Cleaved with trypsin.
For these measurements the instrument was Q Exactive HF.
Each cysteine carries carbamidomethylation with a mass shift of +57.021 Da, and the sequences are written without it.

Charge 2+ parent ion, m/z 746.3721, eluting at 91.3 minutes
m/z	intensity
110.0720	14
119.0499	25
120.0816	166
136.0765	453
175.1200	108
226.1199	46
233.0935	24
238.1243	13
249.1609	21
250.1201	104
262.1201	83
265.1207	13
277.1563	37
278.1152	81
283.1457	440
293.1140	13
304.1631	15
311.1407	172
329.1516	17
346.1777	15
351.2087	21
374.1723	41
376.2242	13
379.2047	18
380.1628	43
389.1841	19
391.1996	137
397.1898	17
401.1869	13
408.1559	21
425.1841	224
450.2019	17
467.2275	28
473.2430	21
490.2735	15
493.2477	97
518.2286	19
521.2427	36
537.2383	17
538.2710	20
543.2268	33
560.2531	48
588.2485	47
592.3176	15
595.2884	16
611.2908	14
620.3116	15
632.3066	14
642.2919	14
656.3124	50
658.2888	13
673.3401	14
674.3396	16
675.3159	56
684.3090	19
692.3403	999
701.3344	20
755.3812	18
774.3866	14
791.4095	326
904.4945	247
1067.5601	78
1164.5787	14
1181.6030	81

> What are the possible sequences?
YFNYLVPQYER
Est. probability: 0.99

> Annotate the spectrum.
[(692.3403, "y5"), (136.0765, "Imm-Y"), (283.1457, "a2"), (791.4095, "y6"), (904.4945, "y7"), (425.1841, "b3"), (311.1407, "b2"), (120.0816, "Imm-F"), (391.1996, "NYL internal"), (175.1200, "y1"), (250.1201, "NY-CO internal"), (262.1201, "FN internal"), (1181.6030, "y9"), (278.1152, "NY internal"), (1067.5601, "y8"), (675.3159, "y5-NH3"), (560.2531, "a4"), (588.2485, "b4"), (226.1199, "PQ internal"), (277.1563, "YL internal"), (467.2275, "y3"), (408.1559, "b3-NH3"), (249.1609, "YL-CO internal"), (538.2710, "FNYL internal"), (701.3344, "b5"), (518.2286, "PQYE internal"), (389.1841, "PQY internal"), (684.3090, "b5-NH3"), (397.1898, "a3"), (450.2019, "y3-NH3"), (595.2884, "y4"), (304.1631, "y2"), (673.3401, "a5"), (774.3866, "y6-NH3"), (1164.5787, "y9-NH3"), (376.2242, "YLV internal"), (293.1140, "YE internal"), (265.1207, "YE-CO internal")]

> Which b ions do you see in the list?
b2, b3, b4 and b5.

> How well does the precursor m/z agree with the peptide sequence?
Against the calculated m/z of 746.3670, the error is +6.9 ppm.

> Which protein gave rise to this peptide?
Putative vitellogenin-1 (A0A4D5RGV6, Ixodes scapularis), residues 522 to 532 (other genes whose proteins hold it: 2).